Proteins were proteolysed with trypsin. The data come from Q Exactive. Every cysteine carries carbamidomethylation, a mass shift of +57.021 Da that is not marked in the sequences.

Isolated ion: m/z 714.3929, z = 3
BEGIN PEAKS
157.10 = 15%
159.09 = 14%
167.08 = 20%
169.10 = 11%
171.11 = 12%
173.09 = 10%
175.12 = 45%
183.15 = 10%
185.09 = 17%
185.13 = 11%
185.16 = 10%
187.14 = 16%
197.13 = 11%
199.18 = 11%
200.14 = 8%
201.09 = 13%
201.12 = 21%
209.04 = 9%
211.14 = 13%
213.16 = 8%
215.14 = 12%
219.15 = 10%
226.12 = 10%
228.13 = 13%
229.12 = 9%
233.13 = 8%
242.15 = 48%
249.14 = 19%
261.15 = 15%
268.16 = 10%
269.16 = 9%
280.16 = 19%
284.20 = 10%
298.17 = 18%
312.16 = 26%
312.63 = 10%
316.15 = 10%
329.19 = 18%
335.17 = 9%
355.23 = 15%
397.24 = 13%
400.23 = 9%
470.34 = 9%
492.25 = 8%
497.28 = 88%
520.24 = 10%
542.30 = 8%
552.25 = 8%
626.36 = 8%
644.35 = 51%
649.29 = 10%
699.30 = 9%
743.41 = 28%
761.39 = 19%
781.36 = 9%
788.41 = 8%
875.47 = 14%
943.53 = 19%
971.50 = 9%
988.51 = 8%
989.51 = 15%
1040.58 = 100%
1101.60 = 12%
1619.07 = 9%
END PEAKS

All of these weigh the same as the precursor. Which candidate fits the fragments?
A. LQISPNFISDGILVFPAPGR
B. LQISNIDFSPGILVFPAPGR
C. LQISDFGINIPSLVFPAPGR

Best fit: C
Matches among the b and y ions: 9 for A, 9 for B and 14 for C.

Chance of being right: 99%
Peak annotations:
y1+ +R: 175.12
y3+ +PG: 329.19
y4+ +A: 400.23
y5+ +P: 497.28
y5++: 249.14
y6+ +F: 644.35
y7+ +V: 743.41
y9+ +SL: 943.53
y10+ +P: 1040.58
b2+ +LQ: 242.15
b3+ +I: 355.23
b7+: 761.39
b9+ +IN: 988.51
b10+ +I: 1101.60
y3-NH3+: 312.16
b9-NH3+: 971.50
int(PS-CO): 157.10
int(PS-H2O): 167.08
int(PA): 169.10
int(GI): 171.11
int(IP-CO): 183.15
int(PS): 185.09
int(LV-CO): 185.16
int(IN-CO): 200.14
int(IS): 201.12
int(IP): 211.14
int(LV): 213.16
int(APG): 226.12
int(IN): 228.13
int(IPS-H2O): 280.16
int(IPS): 298.17
int(ISD): 316.15
int(PSLV): 397.24